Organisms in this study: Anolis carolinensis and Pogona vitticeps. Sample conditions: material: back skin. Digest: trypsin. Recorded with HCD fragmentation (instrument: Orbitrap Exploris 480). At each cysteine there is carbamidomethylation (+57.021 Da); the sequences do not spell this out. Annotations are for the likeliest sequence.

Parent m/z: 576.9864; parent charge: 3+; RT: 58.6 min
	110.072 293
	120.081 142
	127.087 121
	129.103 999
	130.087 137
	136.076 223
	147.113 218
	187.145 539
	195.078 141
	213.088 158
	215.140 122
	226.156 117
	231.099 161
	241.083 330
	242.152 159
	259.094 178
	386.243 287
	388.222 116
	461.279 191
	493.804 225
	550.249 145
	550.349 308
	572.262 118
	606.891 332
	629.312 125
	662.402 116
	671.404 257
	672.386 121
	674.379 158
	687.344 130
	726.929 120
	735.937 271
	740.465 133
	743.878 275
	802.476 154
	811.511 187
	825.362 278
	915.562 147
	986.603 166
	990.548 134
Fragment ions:
129.103 y1-H2O
130.087 y1-NH3
147.113 y1
231.099 a2
241.083 b2-H2O
259.094 b2
493.804 y8(2+)
550.349 y9(2+)
606.891 y10(2+)
662.402 y11-H2O(2+)
671.404 y11(2+)
674.379 y5
726.929 y12-H2O(2+)
735.937 y12(2+)
802.476 y6
915.562 y7
986.603 y8
Top hit: EEEELLALKERIEK (very high, 99%)
Theoretical neutral mass: 1727.9305 Da | Error: +4.0 ppm | Cleavages seen: 9 of 13 | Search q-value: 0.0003 | Observed mass: 1727.937 Da | Order taken from the database: E10-E13